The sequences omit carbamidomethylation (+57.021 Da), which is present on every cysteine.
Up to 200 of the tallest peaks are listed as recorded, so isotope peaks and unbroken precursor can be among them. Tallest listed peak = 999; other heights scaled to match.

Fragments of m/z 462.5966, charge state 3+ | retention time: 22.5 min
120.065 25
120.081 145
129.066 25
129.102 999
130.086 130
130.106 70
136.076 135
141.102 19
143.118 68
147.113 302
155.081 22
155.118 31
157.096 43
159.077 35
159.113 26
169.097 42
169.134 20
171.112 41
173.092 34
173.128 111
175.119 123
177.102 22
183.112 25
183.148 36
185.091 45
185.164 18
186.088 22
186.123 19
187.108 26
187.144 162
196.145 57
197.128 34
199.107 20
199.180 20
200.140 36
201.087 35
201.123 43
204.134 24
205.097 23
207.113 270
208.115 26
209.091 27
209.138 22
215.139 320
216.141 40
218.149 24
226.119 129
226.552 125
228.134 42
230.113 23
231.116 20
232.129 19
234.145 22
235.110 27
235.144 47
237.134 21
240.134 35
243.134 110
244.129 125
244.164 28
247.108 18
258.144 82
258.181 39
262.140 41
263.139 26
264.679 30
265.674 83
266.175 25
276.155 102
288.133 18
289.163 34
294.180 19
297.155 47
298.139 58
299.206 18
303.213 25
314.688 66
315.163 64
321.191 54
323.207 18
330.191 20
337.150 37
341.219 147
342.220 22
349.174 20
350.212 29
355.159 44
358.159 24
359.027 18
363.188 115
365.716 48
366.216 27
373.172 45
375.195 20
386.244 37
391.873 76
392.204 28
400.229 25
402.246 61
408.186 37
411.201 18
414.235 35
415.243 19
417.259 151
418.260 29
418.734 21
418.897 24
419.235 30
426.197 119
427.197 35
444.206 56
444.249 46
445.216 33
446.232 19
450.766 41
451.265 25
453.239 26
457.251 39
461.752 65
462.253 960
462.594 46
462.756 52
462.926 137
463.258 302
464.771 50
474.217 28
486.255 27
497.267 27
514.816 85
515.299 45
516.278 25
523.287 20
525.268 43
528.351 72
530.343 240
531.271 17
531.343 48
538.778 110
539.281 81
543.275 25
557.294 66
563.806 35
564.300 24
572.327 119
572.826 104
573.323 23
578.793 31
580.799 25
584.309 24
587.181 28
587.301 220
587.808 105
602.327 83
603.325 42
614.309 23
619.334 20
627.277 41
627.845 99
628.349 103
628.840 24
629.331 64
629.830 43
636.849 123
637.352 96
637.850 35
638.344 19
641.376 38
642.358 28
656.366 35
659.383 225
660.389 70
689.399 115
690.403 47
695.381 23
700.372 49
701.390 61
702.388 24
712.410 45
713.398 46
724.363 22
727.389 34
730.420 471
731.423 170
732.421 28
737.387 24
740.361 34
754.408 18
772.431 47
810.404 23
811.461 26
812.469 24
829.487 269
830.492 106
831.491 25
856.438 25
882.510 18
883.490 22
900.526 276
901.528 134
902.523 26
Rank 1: LEDKAVAELNRK
Confidence: 99%
Next best: none close
Mods: none
Chemical formula: C59H104N18O20
Precursor mass error: +0.4 ppm
Share of listed intensity explained: 43%
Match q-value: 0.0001
Taxon: Fervidobacterium pennivorans
Precursor neutral mass: 1384.768 Da
Order not shown by the fragments: none
Fragment assignments:
- 147.113: y1
- 303.213: y2
- 417.259: y3
- 530.343: y4
- 265.674: y4 2+
- 659.383: y5
- 330.191: y5 2+
- 730.420: y6
- 365.716: y6 2+
- 829.487: y7
- 900.526: y8
- 450.766: y8 2+
- 514.816: y9 2+
- 572.327: y10 2+
- 636.849: y11 2+
- 243.134: b2
- 358.159: b3
- 486.255: b4
- 557.294: b5
- 656.366: b6
- 856.438: b8
- 129.102: y1-H2O
- 130.086: y1-NH3
- 400.229: y3-NH3
- 641.376: y5-H2O
- 642.358: y5-NH3
- 321.191: y5-H2O 2+
- 712.410: y6-H2O
- 713.398: y6-NH3
- 882.510: y8-H2O
- 627.845: y11-H2O 2+
- 638.344: b6-H2O
- 215.139: a2
- 462.594: p 3+
- 299.206: KAV internal
- 355.159: EDK-H2O internal
- 373.172: EDK internal
- 414.235: DKAV internal
- 444.206: EDKA internal
- 130.106: y1-H2O 13C
- 216.141: a2 13C
- 266.175: y4 2+ 13C
- 366.216: y6 2+ 13C
- 418.260: y3 13C
- 451.265: y8 2+ 13C
- 531.343: y4 13C
- 572.826: y10 2+ 13C
- 573.323: y10 2+ 13C2
- 628.349: y11-H2O 2+ 13C
- 637.352: y11 2+ 13C
- 637.850: y11 2+ 13C2
- 660.389: y5 13C
- 731.423: y6 13C
- 732.421: y6 13C2
- 830.492: y7 13C
- 831.491: y7 13C2
- 901.528: y8 13C

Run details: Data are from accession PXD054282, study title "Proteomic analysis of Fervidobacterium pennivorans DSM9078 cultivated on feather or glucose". The biological material was derived from Fervidobacterium pennivorans DSM 9078. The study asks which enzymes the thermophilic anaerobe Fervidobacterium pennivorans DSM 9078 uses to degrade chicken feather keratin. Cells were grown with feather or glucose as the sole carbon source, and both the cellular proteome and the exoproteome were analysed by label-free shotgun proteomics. Conditions of this sample: strain: DSM 9078; genome: CP003260. Digested with trypsin. Data were collected on Orbitrap Exploris 480.